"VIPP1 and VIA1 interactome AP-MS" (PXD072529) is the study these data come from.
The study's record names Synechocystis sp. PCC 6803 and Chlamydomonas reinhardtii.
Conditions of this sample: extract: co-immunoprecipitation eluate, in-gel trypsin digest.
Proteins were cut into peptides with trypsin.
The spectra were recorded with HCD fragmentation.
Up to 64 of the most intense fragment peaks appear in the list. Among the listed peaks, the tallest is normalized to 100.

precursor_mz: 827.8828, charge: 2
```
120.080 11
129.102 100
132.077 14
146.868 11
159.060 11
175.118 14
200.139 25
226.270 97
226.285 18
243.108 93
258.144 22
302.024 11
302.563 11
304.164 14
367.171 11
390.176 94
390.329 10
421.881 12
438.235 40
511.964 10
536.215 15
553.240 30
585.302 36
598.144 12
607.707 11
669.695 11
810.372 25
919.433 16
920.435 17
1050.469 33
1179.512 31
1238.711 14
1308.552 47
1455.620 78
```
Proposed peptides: {"AKFEEMC[+57.0215]NDLLER": "confident"}
Mods: carbamidomethylation on C7
Chemical formula: C69H111N19O24S2
Calculated monoisotopic mass: 1653.7491 Da
Precursor mass error: +1.2 ppm
Matched intensity: 28%
Backbone bonds with an ion: 7 of 12
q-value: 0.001
Stretches of unproven order: A1-K2, C7-L11
Interpreted peaks:
* 120.080 = imm F
* 175.118 = y1
* 200.139 = b2
* 304.164 = y2
* 919.433 = y7
* 920.435 = y7 13C
* 1050.469 = y8
* 1179.512 = y9
* 1308.552 = y10
* 1455.620 = y11